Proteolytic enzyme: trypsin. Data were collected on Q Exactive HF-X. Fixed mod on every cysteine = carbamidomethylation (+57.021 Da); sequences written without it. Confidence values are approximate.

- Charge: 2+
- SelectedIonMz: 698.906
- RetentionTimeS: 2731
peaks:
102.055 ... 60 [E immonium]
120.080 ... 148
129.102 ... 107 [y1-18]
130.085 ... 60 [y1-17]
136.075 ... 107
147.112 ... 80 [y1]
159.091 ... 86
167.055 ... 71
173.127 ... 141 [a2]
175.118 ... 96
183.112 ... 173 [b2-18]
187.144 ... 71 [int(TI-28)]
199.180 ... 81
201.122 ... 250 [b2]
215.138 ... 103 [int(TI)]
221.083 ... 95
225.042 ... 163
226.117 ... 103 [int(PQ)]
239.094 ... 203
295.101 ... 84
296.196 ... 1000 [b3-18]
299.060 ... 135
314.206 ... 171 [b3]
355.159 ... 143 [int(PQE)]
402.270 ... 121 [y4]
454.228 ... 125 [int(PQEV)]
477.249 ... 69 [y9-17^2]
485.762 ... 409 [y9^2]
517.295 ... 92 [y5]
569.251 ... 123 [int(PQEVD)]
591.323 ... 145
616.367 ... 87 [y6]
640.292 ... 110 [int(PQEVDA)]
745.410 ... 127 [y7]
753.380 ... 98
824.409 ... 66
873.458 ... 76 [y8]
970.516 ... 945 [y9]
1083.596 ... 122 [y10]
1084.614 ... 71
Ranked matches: {"VTILPQEVDALAK": "almost certain, 99%"}
Modifications: none | Molecular formula: C63H109N15O20 | Share of listed intensity explained: 75% | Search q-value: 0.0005 | Measured neutral mass: 1395.797 Da